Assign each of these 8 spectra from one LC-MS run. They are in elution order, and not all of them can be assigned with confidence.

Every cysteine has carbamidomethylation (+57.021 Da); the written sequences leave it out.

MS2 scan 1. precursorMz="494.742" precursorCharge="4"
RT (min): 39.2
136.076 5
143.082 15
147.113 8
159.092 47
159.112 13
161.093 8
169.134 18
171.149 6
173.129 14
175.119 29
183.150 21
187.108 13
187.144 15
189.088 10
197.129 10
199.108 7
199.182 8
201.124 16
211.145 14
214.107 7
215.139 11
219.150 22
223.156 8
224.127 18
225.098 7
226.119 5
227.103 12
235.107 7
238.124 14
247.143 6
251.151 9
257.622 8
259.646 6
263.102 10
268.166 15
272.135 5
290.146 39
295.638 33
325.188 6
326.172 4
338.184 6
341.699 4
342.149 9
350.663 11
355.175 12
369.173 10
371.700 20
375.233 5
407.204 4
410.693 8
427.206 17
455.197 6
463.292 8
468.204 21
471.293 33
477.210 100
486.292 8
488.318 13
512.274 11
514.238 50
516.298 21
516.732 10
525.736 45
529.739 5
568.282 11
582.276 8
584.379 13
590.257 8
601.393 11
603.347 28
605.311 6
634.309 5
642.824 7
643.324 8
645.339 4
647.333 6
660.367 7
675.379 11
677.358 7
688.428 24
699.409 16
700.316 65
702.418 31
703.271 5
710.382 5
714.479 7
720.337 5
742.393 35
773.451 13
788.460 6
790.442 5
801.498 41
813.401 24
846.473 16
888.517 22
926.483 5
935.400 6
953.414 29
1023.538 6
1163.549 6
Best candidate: HISHDFTDPLIWSHN[+0.9840]R, 99%
Calculated mass: 1974.9337 Da
Taxon: Photorhabdus laumondii
Neutral mass: 1974.939 Da
Peaks accounted for: Imm-W (159.092), internal IS-CO (173.129), y1 (175.119), internal PL-CO (183.150), internal IS (201.124), internal PL (211.145), y3^2 (214.107), a2 (223.156), internal SH (225.098), internal DF-CO (235.107), b4^2 (238.124), b2 (251.151), y4^2 (257.622), internal DF (263.102), y2-H2O (272.135), y2 (290.146), b5^2 (295.638), internal DPL (326.172), b3 (338.184), y5-NH3^2 (342.149), y5^2 (350.663), b6^2 (369.173), y6^2 (407.204), b7-H2O^2 (410.693), y3 (427.206), b8-H2O^2 (468.204), b8^2 (477.210), y8^2 (512.274), y4 (514.238), b9-H2O^2 (516.732), b9^2 (525.736), b10^2 (582.276), y5 (700.316), y6 (813.401), y7 (926.483), b8-H2O (935.400), b8 (953.414), y8 (1023.538), b10 (1163.549)

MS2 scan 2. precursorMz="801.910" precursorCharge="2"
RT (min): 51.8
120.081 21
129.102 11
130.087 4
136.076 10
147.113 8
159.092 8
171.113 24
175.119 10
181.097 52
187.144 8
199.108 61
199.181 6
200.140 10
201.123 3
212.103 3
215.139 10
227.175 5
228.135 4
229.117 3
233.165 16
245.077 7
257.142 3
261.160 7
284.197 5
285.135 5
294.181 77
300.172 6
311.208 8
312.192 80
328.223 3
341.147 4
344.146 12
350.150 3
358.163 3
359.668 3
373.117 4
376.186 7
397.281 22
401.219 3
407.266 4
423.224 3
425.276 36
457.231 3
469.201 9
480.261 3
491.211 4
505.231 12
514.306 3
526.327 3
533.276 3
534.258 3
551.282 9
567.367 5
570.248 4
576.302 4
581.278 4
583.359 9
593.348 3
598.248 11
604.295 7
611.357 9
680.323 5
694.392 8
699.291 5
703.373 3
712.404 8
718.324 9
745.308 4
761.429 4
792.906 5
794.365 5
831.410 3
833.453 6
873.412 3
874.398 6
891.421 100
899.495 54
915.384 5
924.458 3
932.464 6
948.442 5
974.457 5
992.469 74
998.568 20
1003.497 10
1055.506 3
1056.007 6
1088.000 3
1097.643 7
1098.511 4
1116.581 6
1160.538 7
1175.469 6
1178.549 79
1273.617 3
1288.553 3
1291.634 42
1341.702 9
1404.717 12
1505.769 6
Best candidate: PTILWTPNEQEFK, 99%
Calculated mass: 1601.8090 Da
Neutral mass: 1601.805 Da
Peaks accounted for: Imm-F (120.081), y1-H2O (129.102), y1-NH3 (130.087), y1 (147.113), Imm-W (159.092), a2 (171.113), b2-H2O (181.097), internal TI-CO (187.144), b2 (199.108), internal IL-CO (199.181), internal PN (212.103), internal TI (215.139), internal IL (227.175), a3 (284.197), y2 (294.181), internal LW (300.172), b3 (312.192), internal TIL (328.223), internal PNE (341.147), a4 (397.281), internal LWT (401.219), b4-H2O (407.266), y3 (423.224), b4 (425.276), internal PNEQ (469.201), internal TILW (514.306), y4-H2O (533.276), y4-NH3 (534.258), y4 (551.282), a5 (583.359), b5-H2O (593.348), internal PNEQE (598.248), b5 (611.357), y5 (680.323), b6-H2O (694.392), b6 (712.404), internal PNEQEF (745.308), prec-H2O^2 (792.906), y6 (794.365), y7-H2O (873.412), y7-NH3 (874.398), y7 (891.421), y8-H2O (974.457), y8 (992.469), y9-H2O (1160.538), y9 (1178.549), y10-H2O (1273.617), y10 (1291.634), y11 (1404.717), y12 (1505.769)

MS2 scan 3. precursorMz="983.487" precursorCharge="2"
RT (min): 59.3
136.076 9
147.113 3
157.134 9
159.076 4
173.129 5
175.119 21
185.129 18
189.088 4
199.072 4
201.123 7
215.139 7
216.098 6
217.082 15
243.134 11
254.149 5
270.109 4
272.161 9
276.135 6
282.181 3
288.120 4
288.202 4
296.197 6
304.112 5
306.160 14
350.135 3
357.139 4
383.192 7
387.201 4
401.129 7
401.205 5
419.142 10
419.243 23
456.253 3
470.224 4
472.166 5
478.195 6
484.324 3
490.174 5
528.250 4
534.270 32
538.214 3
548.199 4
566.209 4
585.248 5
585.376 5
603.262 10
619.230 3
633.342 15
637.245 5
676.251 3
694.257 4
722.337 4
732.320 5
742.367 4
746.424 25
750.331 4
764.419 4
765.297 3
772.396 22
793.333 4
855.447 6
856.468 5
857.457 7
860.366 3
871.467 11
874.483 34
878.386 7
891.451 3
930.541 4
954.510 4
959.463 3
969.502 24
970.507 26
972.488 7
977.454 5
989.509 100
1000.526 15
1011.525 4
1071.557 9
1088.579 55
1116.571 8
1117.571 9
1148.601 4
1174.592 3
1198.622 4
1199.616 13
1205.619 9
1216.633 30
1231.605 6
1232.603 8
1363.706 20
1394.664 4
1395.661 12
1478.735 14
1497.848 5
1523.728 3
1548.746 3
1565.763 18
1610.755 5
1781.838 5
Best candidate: IASESDFQVN[+0.9840]QLVDIMR, 99%
Calculated mass: 1964.9513 Da
Taxon: Photorhabdus laumondii
Neutral mass: 1964.959 Da
Peaks accounted for: a2 (157.134), internal AS (159.076), y1 (175.119), b2 (185.129), internal SE-CO (189.088), internal SE-H2O (199.072), internal SE (217.082), b3-H2O (254.149), internal ASE-H2O (270.109), b3 (272.161), internal FQ (276.135), internal ASE (288.120), internal SES (304.112), y2 (306.160), internal SDF (350.135), b4-H2O (383.192), b4 (401.205), internal SESD (419.142), y3 (419.243), internal VN[+0.9840]QL (456.253), b5-H2O (470.224), internal SDFQ (478.195), y4 (534.270), b6-H2O (585.248), b6 (603.262), y5 (633.342), a7 (722.337), b7-H2O (732.320), y6 (746.424), b7 (750.331), y7-H2O (856.468), y7-NH3 (857.457), y7 (874.483), b8 (878.386), y8-NH3 (972.488), b9 (977.454), y8 (989.509), y9-NH3 (1071.557), y9 (1088.579), y10-H2O (1198.622), y10-NH3 (1199.616), y10 (1216.633), y11 (1363.706), y12 (1478.735), y13-NH3 (1548.746), y13 (1565.763), y15 (1781.838)

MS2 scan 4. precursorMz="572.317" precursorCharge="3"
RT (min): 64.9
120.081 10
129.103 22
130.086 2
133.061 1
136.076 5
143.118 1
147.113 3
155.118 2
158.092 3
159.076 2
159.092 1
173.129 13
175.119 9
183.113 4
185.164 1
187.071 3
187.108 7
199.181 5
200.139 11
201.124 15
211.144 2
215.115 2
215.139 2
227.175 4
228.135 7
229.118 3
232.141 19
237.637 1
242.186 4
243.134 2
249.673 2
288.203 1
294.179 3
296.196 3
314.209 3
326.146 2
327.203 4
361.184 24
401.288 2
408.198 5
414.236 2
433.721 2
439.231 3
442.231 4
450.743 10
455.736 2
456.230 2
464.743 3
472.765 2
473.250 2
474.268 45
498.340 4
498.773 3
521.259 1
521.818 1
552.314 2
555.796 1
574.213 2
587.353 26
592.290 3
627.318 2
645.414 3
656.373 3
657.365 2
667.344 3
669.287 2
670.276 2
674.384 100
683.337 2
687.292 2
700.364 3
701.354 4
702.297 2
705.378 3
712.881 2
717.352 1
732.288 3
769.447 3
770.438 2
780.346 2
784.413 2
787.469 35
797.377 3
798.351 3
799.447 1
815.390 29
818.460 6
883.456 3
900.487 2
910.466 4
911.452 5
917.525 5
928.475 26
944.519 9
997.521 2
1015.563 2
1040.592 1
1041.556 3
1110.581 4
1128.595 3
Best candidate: LKGN[+0.9840]TGENLLSLLEGR, 90%
Calculated mass: 1713.9261 Da
Taxon: Photorhabdus laumondii
Neutral mass: 1713.929 Da
Peaks accounted for: y1-NH3 (158.092), internal TG (159.076), internal LS-CO (173.129), y1 (175.119), internal LS-H2O (183.113), internal GE (187.071), internal LL-CO (199.181), internal NL-CO (200.139), internal LS (201.124), y2-NH3 (215.115), internal LE-CO (215.139), internal LL (227.175), internal NL (228.135), y2 (232.141), y4^2 (237.637), b2 (242.186), internal LE (243.134), y5^2 (294.179), internal LLS-H2O (296.196), internal LLS (314.209), y3 (361.184), b8^2 (408.198), b4 (414.236), b9-H2O^2 (455.736), b9-NH3^2 (456.230), b9^2 (464.743), y4 (474.268), b11-H2O^2 (555.796), y5 (587.353), y6-H2O (656.373), y6 (674.384), b7-H2O (683.337), y13-NH3^2 (700.364), b7 (701.354), y7-NH3 (770.438), y7 (787.469), b8-H2O (797.377), b8 (815.390), a9 (900.487), b9-H2O (910.466), b9-NH3 (911.452), b9 (928.475), b10 (1041.556), b11-H2O (1110.581), b11 (1128.595)

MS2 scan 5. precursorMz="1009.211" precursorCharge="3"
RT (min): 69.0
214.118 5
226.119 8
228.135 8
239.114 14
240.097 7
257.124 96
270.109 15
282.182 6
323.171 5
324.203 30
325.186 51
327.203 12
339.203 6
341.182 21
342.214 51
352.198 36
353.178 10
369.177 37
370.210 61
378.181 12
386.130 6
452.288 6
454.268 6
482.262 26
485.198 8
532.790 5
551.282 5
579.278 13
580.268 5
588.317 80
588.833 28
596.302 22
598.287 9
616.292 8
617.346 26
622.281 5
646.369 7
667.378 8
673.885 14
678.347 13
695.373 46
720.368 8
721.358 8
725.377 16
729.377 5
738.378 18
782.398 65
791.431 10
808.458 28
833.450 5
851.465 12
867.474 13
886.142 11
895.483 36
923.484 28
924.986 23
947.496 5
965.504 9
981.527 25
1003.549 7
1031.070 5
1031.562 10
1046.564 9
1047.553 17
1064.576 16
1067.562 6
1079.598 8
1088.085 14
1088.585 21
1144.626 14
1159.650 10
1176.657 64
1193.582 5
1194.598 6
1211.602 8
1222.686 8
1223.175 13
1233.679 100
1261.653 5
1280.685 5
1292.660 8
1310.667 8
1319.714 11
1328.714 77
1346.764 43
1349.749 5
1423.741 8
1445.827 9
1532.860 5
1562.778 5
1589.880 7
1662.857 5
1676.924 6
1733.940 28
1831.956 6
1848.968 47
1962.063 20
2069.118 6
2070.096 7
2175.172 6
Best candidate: QAGIPDGVINVIN[+0.9840]GSGSVLGPALIGHPLCAK, 99%
Calculated mass: 3024.6066 Da
Taxon: Photorhabdus laumondii
Neutral mass: 3024.611 Da
Peaks accounted for: internal NV (214.118), internal GPA (226.119), internal IN (228.135), b3-H2O (239.114), b3-NH3 (240.097), b3 (257.124), internal PDG (270.109), internal PAL (282.182), internal VIN (327.203), internal AGIP (339.203), a4 (342.214), b4-H2O (352.198), b4-NH3 (353.178), internal PDGV (369.177), b4 (370.210), y3 (378.181), internal PALIG (452.288), internal PDGVI (482.262), y5 (588.317), y11^2 (588.833), internal PDGVIN (596.302), y12^2 (617.346), b7-NH3 (622.281), y13^2 (673.885), b8-H2O (720.368), b8-NH3 (721.358), y6 (725.377), b8 (738.378), y7 (782.398), b9-H2O (833.450), b9 (851.465), y18^2 (867.474), y8 (895.483), y19^2 (924.986), b10-H2O (947.496), b10 (965.504), y20^2 (981.527), y21^2 (1031.070), y21^2 iso1 (1031.562), b11-H2O (1046.564), b11-NH3 (1047.553), b11 (1064.576), y10 (1079.598), y22^2 (1088.085), y22^2 iso1 (1088.585), y23^2 (1144.626), b12-H2O (1159.650), y11 (1176.657), y12 (1233.679), y27-H2O^2 (1319.714), y27^2 (1328.714), y13 (1346.764), y14 (1445.827), y15 (1532.860), b17-H2O (1562.778), y16 (1589.880), y17 (1676.924), y18 (1733.940), b20-H2O (1831.956), y19 (1848.968), y20 (1962.063), y22 (2175.172)

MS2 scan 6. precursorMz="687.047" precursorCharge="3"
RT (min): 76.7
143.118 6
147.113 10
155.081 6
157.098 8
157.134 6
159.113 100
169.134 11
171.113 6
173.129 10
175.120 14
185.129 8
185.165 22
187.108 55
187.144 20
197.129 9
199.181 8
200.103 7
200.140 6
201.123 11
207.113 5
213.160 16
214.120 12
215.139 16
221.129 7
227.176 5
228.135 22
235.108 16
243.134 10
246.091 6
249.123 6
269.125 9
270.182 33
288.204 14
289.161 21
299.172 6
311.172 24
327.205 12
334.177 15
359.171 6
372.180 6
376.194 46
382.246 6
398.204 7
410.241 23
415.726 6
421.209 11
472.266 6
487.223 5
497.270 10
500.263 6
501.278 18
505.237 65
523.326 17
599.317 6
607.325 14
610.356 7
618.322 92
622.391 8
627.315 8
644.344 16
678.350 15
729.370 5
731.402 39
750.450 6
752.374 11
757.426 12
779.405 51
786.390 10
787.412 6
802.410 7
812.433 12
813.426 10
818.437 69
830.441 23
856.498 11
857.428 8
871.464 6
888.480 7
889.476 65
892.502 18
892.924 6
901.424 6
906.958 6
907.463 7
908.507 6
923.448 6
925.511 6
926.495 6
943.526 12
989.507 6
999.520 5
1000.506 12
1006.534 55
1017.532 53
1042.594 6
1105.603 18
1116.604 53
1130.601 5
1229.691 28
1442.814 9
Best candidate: SVFSPVNVIVQASLLESGGR, 99%
Calculated mass: 2058.1110 Da
Taxon: Photorhabdus laumondii
Neutral mass: 2058.119 Da
Peaks accounted for: a2 (159.113), internal PV-CO (169.134), internal SL-CO (173.129), y1 (175.120), internal VI-CO (185.165), b2 (187.108), internal PV (197.129), internal LL-CO (199.181), internal QA (200.103), internal VQ-CO (200.140), internal SL (201.123), internal FS-CO (207.113), internal VI (213.160), internal VN (214.120), internal LE-CO (215.139), internal LL (227.176), internal VQ (228.135), internal FS (235.108), internal LE (243.134), y3 (289.161), internal VQA (299.172), internal PVN (311.172), internal NVI (327.205), b3 (334.177), y4-NH3 (359.171), y4 (376.194), internal SPVN (398.204), internal PVNV (410.241), b4 (421.209), y5-H2O (487.223), y5 (505.237), internal PVNVI (523.326), b6-H2O (599.317), y6 (618.322), internal PVNVIV (622.391), y7 (731.402), b8-H2O (812.433), b8-H2O iso1 (813.426), y8 (818.437), b8 (830.441), y9-H2O (871.464), y9 (889.476), b9-H2O (925.511), b9-NH3 (926.495), b9 (943.526), y10-H2O (999.520), y10-NH3 (1000.506), y10 (1017.532), b10 (1042.594), y11 (1116.604), y12 (1229.691)

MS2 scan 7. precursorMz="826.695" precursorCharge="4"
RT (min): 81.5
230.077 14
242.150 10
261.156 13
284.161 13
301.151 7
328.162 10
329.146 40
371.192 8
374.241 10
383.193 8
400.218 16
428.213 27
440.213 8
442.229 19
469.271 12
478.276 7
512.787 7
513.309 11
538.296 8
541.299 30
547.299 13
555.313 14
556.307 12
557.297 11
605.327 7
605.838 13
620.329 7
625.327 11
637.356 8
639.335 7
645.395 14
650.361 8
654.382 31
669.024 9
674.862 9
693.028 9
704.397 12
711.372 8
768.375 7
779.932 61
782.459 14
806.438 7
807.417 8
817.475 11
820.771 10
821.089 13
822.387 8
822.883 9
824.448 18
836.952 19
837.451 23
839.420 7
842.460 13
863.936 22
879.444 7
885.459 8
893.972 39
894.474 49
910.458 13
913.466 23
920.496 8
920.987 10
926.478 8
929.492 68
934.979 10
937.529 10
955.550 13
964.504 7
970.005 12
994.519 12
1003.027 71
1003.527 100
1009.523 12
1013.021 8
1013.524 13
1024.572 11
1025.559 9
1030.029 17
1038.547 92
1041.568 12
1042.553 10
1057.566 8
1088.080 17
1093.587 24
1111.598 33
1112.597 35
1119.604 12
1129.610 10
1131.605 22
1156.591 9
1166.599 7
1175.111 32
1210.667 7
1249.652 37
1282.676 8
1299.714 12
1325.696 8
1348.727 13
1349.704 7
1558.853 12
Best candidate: VN[+0.9840]NVLISTLSSVAFANNPLVHAMQHGTLLGGK, 50% / VNN[+0.9840]VLISTLSSVAFANNPLVHAMQHGTLLGGK, 50%
The doubt is over which residue is modified.
Taxon: Photorhabdus laumondii
Neutral mass: 3302.751 Da
Peaks accounted for for the leading candidate: internal N[+0.9840]N (230.077), y3 (261.156), a3 (301.151), b3 (329.146), y4 (374.241), a4 (400.218), b4 (428.213), internal N[+0.9840]NVL (442.229), a5 (513.309), b5 (541.299), y12^2 (625.327), b6-NH3 (637.356), y7 (645.395), b6 (654.382), y19^3 (669.024), y13^2 (674.862), y15^2 (779.932), y8 (782.459), b8-H2O (824.448), y16^2 (836.952), y16^2 iso1 (837.451), b8 (842.460), y17-NH3^2 (885.459), y17^2 (893.972), y17^2 iso1 (894.474), y18-H2O^2 (920.496), y18-NH3^2 (920.987), y18^2 (929.492), b9-H2O (937.529), b9 (955.550), y19-NH3^2 (994.519), y19^2 (1003.027), y19^2 iso1 (1003.527), b10-H2O (1024.572), b10-NH3 (1025.559), y20-NH3^2 (1030.029), y20^2 (1038.547), y21^2 (1088.080), b11-H2O (1111.598), y11 (1112.597), b11 (1129.610), y22^2 (1131.605), y23-NH3^2 (1166.599), y23^2 (1175.111), b12-H2O (1210.667), y12 (1249.652), b13 (1299.714), y26^2 (1325.696), y13 (1348.727), b26-H2O^2 (1349.704), y15 (1558.853)

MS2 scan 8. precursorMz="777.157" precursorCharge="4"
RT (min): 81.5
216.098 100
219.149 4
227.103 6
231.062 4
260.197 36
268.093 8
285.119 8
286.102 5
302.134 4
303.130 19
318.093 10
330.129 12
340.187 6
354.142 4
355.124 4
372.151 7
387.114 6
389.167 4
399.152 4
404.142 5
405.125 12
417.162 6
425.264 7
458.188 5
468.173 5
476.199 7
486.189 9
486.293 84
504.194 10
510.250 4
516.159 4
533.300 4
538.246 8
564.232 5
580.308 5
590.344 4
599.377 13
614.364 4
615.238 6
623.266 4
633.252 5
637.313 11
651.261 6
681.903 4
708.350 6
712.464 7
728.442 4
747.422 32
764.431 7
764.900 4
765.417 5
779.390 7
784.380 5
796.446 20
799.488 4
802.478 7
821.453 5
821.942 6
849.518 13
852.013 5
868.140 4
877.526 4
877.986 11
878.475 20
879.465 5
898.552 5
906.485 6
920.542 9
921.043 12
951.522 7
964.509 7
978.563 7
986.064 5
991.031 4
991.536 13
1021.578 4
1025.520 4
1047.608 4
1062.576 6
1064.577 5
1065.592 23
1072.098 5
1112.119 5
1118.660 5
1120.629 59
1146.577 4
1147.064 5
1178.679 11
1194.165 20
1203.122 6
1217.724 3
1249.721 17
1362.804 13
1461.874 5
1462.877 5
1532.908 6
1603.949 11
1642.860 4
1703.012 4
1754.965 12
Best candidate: SQSSNDVFPTAMHVAAVIALSEHLIPELK with an M+1 precursor, 75% / SQSSN[+0.9840]DVFPTAMHVAAVIALSEHLIPELK, 10%
The extra dalton could be deamidation or an isotope peak.
Taxon: Photorhabdus laumondii
Neutral mass: 3104.599 Da (M+1 peak)
Peaks accounted for for the leading candidate: b2 (216.098), internal PE (227.103), y2 (260.197), b3-H2O (285.119), b3-NH3 (286.102), b3 (303.130), internal IPE (340.187), internal SEH (354.142), b4-H2O (372.151), internal SSND (404.142), y7^2 (425.264), b5-H2O (486.189), y4 (486.293), y9^2 (533.300), internal PTAMH (538.246), y5 (599.377), internal PTAMHV (637.313), y12^2 (681.903), y6 (712.464), y21^3 (747.422), y22^3 (796.446), y15^2 (802.478), y7 (849.518), y16^2 (852.013), y17^2 (920.542), y17^2 iso1 (921.043), y8 (978.563), y18^2 (986.064), y19^2 (1021.578), y9 (1065.592), y20^2 (1072.098), y21-NH3^2 (1112.119), y21^2 (1120.629), y10 (1178.679), y22^2 (1194.165), y11 (1249.721), y12 (1362.804), y13 (1461.874), y13 iso1 (1462.877), y14 (1532.908), y15 (1603.949), y16 (1703.012)

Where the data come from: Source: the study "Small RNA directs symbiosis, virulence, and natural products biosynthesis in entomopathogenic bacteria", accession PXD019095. Sample origin: Photorhabdus laumondii. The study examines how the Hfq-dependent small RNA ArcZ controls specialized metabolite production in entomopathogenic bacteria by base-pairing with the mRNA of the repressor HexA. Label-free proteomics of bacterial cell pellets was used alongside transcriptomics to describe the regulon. Enzyme used for proteolysis: trypsin. MS/MS acquired on Q Exactive.